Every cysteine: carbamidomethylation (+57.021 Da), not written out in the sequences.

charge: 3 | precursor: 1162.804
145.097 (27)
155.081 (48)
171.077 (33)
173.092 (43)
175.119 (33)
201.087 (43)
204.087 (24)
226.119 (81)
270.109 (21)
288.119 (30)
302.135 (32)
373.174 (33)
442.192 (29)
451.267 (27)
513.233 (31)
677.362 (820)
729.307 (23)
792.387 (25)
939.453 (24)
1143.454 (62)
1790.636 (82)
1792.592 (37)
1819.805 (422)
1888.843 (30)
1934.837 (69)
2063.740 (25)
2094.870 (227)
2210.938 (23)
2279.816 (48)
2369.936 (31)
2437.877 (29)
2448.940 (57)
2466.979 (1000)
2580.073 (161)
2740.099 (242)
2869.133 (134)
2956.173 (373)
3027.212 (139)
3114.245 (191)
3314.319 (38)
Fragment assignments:
- y1+ +R, 175.119
- y3+ +LY, 451.267
- y5+ +PE, 677.362
- y6+ +D, 792.387
- y7+ +F, 939.453
- y14+, 1819.805
- y15+ +N[Deamidated], 1934.837
- y16+ +C, 2094.870
- y18+ +CD, 2369.936
- y19+ +P, 2466.979
- y20+ +L, 2580.073
- y21+ +C, 2740.099
- y22+ +E, 2869.133
- y23+ +S, 2956.173
- y24+ +A, 3027.212
- y25+ +S, 3114.245
- y27+ +AE, 3314.319
- b2+ +AT, 173.092
- b4+ +AE, 373.174
- b2-H2O+, 155.081
- b3-H2O+, 226.119
- b5-H2O+, 442.192
- b6-H2O+, 513.233
- b8-H2O+, 729.307
- a2+, 145.097
- int AE, 201.087
- int AES-H2O, 270.109
- int AES, 288.119
- int TAE, 302.135
Hits: {"ATAESASECLPCDCN[Deamidated]GRSQECYFDPELYR": "90%"}
Modifications: deamidation on N15
Explained intensity: 91%
Bond coverage: 17 of 28
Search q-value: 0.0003
From protein: Laminin subunit gamma-1 (LAMC1, P11047)
Protein positions: 331-359
Protein's organism: Homo sapiens

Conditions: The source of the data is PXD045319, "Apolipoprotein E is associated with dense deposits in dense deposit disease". The sample analysed here came from Homo sapiens. Sample conditions: material: laser-microdissected glomeruli (FFPE kidney biopsy); clinical group: C3 glomerulonephritis. Enzyme: trypsin.